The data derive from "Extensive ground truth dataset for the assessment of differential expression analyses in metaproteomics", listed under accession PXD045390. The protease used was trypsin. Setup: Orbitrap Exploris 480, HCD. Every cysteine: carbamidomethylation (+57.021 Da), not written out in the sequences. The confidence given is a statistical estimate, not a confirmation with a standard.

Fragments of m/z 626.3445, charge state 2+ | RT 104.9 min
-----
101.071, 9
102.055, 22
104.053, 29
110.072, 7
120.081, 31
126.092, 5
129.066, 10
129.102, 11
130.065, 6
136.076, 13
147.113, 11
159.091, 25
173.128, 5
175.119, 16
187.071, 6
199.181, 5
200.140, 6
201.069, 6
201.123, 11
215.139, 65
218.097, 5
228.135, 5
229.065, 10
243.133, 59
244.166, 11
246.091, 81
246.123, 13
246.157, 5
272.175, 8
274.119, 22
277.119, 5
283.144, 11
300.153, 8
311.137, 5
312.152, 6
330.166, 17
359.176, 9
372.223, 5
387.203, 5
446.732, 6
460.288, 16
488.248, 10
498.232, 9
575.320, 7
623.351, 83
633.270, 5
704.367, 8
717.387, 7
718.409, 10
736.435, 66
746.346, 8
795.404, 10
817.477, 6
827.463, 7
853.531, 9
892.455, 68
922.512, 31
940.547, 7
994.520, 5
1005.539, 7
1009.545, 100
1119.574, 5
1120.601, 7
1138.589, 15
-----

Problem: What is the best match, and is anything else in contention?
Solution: LESWIYTLAR (strong)

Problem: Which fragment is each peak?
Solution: 175.119 (y1+); 246.157 (y2+); 460.288 (y4+); 623.351 (y5+); 736.435 (y6+); 922.512 (y7+); 1009.545 (y8+); 1138.589 (y9+); 243.133 (b2+); 330.166 (b3+); 312.152 (b3-H2O+); 498.232 (b4-H2O+); 215.139 (a2+); 246.123 (internal-SW-CO); 274.119 (internal-SW); 387.203 (internal-SWI); 102.055 (Imm-E); 136.076 (Imm-Y); 159.091 (Imm-W)
Likely also present: MNLPGYEWLK (2+, m/z 625.81): 147.113 (y1+); 246.091 (b2+); 359.176 (b3+); 575.320 (y4+); 795.404 (y6+); 892.455 (y7+); 1005.539 (y8+)